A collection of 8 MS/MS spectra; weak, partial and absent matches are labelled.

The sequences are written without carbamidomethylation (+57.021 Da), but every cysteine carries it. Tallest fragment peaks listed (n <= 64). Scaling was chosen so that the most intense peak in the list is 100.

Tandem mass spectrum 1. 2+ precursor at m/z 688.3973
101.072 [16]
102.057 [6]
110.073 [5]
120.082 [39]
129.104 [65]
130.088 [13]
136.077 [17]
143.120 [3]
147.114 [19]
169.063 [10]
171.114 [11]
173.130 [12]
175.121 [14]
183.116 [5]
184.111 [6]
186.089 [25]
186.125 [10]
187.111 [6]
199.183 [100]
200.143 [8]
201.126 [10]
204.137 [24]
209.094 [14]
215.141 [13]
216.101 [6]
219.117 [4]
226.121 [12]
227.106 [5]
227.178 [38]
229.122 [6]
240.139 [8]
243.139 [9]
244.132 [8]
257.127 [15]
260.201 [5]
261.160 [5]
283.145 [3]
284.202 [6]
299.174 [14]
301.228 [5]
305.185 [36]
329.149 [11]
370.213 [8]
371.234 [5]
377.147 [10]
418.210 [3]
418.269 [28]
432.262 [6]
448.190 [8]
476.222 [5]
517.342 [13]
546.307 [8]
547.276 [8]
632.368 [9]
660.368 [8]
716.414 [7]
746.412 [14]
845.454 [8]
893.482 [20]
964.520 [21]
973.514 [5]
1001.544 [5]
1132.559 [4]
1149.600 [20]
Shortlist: not identified

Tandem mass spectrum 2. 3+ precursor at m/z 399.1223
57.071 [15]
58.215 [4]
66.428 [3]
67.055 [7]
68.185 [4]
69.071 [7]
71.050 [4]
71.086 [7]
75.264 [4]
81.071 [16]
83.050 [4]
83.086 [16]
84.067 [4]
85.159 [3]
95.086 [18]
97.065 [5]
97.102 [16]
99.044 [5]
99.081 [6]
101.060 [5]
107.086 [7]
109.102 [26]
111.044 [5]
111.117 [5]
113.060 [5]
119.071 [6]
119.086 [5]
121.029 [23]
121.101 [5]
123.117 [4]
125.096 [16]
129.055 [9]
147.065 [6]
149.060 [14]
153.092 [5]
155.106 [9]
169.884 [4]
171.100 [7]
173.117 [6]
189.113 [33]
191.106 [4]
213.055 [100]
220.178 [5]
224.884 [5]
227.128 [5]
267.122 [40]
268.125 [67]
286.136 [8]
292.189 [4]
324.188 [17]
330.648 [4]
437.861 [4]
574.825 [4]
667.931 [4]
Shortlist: no peptide assigned

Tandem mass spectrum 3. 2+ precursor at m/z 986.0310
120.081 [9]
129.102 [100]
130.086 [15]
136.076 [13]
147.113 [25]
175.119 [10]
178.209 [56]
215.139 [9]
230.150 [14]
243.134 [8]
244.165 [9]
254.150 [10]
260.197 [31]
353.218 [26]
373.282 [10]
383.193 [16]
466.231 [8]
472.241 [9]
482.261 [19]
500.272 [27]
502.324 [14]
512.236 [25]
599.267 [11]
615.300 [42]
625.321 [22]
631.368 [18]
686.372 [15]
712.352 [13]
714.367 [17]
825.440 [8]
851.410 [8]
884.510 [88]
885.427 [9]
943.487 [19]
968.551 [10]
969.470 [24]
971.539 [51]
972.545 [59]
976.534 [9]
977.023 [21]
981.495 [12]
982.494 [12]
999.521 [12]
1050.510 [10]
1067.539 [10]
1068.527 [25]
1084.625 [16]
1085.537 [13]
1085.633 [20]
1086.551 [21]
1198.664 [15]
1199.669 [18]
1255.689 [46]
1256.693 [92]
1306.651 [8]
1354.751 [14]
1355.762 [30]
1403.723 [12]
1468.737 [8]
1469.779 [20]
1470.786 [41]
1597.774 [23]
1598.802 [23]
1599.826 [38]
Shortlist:
- [Acetyl]-SLKENVALTDKIY[Phospho]LLK via the M+1 peak (prob. 0.75)
- [Acetyl]-SLKEN[Deamidated]VALTDKIY[Phospho]LLK (prob. 0.10)
- none of these (prob. 0.15)
The 1 Da shift has two readings: isotope or deamidation.
Peak labels for the leading candidate:
y1-18: 129.102
y1-17: 130.086
Y immonium: 136.076
y1: 147.113
a2: 215.139
b2: 243.134
y2: 260.197
b3-18: 353.218
y3: 373.282
b4-18: 482.261
b4: 500.272
p-18(2+): 976.534
p-17(2+): 977.023
b12: 1354.751
b12 isotope: 1355.762
y12: 1470.786
b13: 1597.774
b13 isotope: 1598.802
y13: 1599.826

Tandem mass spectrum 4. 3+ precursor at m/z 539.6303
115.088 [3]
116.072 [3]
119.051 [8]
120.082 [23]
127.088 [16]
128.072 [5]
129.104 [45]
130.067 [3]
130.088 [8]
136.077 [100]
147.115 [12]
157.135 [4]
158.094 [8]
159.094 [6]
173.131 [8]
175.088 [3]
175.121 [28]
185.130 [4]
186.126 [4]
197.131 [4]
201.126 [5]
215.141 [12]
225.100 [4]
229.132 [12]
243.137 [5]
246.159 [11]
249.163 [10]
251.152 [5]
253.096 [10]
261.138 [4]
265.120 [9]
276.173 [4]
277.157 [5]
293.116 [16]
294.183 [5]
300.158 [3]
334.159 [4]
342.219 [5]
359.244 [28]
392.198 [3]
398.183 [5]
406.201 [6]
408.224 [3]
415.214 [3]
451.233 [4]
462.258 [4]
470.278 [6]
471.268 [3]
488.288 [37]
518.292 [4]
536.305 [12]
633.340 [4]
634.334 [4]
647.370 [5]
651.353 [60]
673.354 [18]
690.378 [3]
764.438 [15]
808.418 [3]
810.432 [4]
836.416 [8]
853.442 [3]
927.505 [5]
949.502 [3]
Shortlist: unidentified

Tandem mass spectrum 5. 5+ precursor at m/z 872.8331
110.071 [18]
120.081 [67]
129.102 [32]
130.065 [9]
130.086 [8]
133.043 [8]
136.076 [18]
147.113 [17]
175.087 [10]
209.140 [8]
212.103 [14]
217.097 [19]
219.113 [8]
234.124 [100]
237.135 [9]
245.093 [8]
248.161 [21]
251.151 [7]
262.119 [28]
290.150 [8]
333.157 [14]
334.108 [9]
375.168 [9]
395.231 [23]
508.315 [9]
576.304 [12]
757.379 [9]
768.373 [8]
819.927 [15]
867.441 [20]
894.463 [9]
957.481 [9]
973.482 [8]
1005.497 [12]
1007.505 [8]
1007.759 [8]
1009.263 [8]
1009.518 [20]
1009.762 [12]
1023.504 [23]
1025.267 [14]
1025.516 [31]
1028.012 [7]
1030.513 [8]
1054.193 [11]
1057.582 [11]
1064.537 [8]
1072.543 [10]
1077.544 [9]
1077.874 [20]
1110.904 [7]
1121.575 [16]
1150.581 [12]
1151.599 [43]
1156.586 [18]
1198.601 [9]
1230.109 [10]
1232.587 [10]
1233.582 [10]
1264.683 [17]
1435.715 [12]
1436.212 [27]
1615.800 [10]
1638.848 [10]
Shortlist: not identified

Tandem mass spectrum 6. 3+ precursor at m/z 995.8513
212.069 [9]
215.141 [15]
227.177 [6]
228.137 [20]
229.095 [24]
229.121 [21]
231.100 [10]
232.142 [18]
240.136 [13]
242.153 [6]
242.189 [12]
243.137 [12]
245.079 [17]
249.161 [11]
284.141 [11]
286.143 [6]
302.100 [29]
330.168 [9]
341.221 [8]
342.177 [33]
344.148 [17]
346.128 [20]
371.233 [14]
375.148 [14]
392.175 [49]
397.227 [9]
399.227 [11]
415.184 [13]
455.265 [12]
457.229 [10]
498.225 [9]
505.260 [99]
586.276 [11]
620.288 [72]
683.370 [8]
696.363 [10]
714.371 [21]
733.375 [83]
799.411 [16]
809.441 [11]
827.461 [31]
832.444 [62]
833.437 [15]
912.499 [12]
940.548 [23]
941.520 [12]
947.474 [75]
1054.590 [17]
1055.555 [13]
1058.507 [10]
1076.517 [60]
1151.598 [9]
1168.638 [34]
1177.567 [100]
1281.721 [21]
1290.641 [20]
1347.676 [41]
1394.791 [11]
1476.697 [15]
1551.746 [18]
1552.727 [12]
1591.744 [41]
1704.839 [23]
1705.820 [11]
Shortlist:
- IKELDDLINNIIDEGLTEDVLDICGR (prob. 0.99)
Theoretical neutral mass: 2984.5012 Da
Peak labels:
LT internal: 215.141
LI internal: 227.177
IN internal: 228.137
NN internal: 229.095
LD internal: 229.121
TE internal: 231.100
y2: 232.142
b2: 242.189
EL internal: 243.137
DE internal: 245.079
DEG internal: 302.100
LIN internal: 341.221
INN internal: 342.177
LDD internal: 344.148
TED internal: 346.128
b3: 371.233
y3-17: 375.148
y3: 392.175
IDEG internal: 415.184
LINN internal: 455.265
LDDL internal: 457.229
y4: 505.260
y5: 620.288
b6-18: 696.363
b6: 714.371
y6: 733.375
b7-18: 809.441
b7: 827.461
y7: 832.444
y7 isotope: 833.437
b8: 940.548
y8: 947.474
b9: 1054.590
y9-18: 1058.507
y9: 1076.517
b10-17: 1151.598
b10: 1168.638
y10: 1177.567
b11: 1281.721
y11: 1290.641
y12: 1347.676
y14: 1591.744
y15: 1704.839
y15 isotope: 1705.820

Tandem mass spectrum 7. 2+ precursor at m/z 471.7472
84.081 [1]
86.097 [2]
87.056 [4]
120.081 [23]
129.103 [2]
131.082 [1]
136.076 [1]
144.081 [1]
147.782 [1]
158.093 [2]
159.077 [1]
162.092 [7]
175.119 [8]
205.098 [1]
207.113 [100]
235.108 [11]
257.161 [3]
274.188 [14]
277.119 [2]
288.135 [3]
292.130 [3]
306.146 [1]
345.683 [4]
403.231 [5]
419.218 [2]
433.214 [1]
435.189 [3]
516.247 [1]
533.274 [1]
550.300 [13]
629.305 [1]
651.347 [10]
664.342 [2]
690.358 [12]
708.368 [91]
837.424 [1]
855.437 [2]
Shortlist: not identified

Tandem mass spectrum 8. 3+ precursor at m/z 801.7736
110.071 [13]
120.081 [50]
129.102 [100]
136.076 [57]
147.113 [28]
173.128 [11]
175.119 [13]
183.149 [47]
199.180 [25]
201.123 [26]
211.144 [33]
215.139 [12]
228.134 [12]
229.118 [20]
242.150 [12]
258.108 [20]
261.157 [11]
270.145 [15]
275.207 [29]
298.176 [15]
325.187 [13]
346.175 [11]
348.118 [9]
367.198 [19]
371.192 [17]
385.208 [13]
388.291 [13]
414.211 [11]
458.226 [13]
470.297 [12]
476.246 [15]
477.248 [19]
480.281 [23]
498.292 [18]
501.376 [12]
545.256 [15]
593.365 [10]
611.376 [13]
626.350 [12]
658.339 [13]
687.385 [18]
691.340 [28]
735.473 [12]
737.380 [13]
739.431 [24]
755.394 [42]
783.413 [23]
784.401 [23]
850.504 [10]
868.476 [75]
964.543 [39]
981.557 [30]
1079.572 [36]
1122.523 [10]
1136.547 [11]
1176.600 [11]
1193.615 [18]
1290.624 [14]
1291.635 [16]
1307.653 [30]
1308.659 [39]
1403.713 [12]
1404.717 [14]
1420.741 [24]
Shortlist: not identified

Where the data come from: Sample from Borreliella burgdorferi. Proteome resource for common Borrelia burgdorferi isolates, built from total proteome, secretome and membrane proteome datasets of laboratory and infective isolates grown under different conditions. These runs cover B31 in stationary phase, surface-biotinylated membrane proteome of B31-5A4, and a high pH fractionated total proteome of B31-5A4.